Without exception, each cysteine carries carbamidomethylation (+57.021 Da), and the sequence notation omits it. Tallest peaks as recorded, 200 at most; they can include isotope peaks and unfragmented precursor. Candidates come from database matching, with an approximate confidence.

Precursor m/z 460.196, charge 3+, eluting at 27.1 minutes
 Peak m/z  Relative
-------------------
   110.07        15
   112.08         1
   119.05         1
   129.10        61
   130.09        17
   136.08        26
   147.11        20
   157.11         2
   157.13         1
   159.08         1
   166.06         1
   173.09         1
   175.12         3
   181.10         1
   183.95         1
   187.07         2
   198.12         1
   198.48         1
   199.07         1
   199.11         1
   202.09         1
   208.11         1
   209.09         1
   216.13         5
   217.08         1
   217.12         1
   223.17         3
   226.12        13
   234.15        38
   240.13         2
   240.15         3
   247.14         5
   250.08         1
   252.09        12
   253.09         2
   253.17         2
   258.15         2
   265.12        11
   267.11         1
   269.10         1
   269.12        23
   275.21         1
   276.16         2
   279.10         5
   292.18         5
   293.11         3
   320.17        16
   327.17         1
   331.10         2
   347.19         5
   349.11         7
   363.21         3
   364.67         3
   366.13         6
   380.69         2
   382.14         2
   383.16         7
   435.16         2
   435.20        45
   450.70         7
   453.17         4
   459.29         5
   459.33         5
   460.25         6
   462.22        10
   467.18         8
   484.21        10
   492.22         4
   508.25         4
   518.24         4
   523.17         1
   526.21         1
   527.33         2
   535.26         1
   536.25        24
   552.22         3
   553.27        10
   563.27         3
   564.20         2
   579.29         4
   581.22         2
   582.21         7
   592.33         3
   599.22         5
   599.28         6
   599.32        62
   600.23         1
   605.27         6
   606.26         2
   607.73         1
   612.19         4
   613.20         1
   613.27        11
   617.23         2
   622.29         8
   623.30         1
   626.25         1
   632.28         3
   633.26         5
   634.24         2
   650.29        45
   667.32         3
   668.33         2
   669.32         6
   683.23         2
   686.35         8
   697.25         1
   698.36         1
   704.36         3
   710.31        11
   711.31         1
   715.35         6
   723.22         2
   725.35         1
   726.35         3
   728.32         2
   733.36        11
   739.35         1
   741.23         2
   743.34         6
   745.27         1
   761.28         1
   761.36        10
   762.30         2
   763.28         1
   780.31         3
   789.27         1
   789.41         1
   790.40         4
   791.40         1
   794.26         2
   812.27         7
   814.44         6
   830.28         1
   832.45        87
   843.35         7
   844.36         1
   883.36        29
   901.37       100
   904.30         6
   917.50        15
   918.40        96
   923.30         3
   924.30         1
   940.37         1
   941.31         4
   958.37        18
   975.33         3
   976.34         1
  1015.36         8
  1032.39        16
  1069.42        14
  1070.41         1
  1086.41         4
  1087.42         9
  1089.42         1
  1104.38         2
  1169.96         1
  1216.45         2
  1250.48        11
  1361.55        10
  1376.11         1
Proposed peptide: KYEDDEHDAEK (0.99)
Modified residues: none
Chemical formula: C57H83N15O25
Monoisotopic mass: 1377.5685 Da
Precursor neutral mass: 1377.566 Da
Residues whose order the peaks leave open: none
Matched peaks:
147.11,y1
276.16,y2
347.19,y3
462.22,y4
599.28,y5
728.32,y6
364.67,y6++
843.35,y7
958.37,y8
1087.42,y9
1250.48,y10
780.31,b6
1032.39,b8
552.22,b9++
129.10,y1-H2O
130.09,y1-NH3
258.15,y2-H2O
710.31,y6-H2O
940.37,y8-H2O
1069.42,y9-H2O
617.23,y10-NH3++
634.24,b5-NH3
762.30,b6-H2O
763.28,b6-NH3
1015.36,b8-NH3
607.73,b10-H2O++
110.07,immonium H
136.08,immonium Y
711.31,y6-H2O isotope
844.36,y7 isotope
1070.41,y9-H2O isotope

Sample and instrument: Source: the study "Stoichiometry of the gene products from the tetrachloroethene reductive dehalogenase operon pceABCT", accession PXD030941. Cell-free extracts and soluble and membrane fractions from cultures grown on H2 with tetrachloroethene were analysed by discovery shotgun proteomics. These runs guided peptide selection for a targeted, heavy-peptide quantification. Digestion protease: trypsin. For these measurements the instrument was Orbitrap Exploris 480.